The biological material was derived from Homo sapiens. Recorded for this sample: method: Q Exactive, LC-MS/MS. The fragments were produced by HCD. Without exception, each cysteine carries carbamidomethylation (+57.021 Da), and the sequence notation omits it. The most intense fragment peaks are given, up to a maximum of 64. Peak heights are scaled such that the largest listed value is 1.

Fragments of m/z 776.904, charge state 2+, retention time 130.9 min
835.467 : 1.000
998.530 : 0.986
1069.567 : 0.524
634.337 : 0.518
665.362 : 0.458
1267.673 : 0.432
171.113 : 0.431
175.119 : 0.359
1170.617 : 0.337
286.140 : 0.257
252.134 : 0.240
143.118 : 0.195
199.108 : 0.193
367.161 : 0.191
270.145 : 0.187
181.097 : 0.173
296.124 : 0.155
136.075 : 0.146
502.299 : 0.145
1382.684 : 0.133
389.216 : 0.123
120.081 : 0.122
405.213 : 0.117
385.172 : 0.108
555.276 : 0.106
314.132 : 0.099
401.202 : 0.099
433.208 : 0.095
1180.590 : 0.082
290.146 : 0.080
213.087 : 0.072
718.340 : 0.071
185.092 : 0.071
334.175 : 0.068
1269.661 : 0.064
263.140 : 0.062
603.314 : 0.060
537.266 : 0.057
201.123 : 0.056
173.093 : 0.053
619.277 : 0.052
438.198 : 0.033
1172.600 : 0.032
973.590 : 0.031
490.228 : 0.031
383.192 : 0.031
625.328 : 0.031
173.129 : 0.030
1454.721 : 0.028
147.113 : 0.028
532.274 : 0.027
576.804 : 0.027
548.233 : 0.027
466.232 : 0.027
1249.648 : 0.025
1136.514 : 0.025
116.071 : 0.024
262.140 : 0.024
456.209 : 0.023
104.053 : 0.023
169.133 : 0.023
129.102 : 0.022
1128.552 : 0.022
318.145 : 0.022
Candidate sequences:
- VADPTAYGIYIVDR	0.99
Modified residues: none; Chemical formula: C71H109N17O22; Theoretical neutral mass: 1551.7933 Da; Matched intensity: 88%; Cleavages seen: 11 of 13; Source protein: Glycogen [starch] synthase, liver (GYS2, P54840); Protein's organism: Homo sapiens
What each peak is: 835.467 [y7], 998.530 [y8], 1069.567 [y9], 634.337 [y11++], 665.362 [y5], 1267.673 [y11], 171.113 [b2], 175.119 [y1], 1170.617 [y10], 286.140 [b3], 252.134 [internal PTA-H2O], 143.118 [a2], 199.108 [internal PT], 270.145 [internal PTA], 181.097 [internal PT-H2O], 296.124 [internal DPT-H2O], 136.075 [immonium Y], 502.299 [y4], 1382.684 [y12], 389.216 [y3], 405.213 [internal AYGI], 385.172 [internal ADPT], 555.276 [b6], 314.132 [internal DPT], 433.208 [internal PTAY], 290.146 [y2], 213.087 [internal DP], 718.340 [b7], 185.092 [internal DP-CO], 334.175 [internal YGI], 603.314 [internal PTAYGI], 537.266 [b6-H2O], 173.093 [internal TA], 490.228 [internal PTAYG], 383.192 [b4], 625.328 [y11-H2O++], 576.804 [y10-H2O++], 466.232 [b5-H2O], 1249.648 [y11-H2O]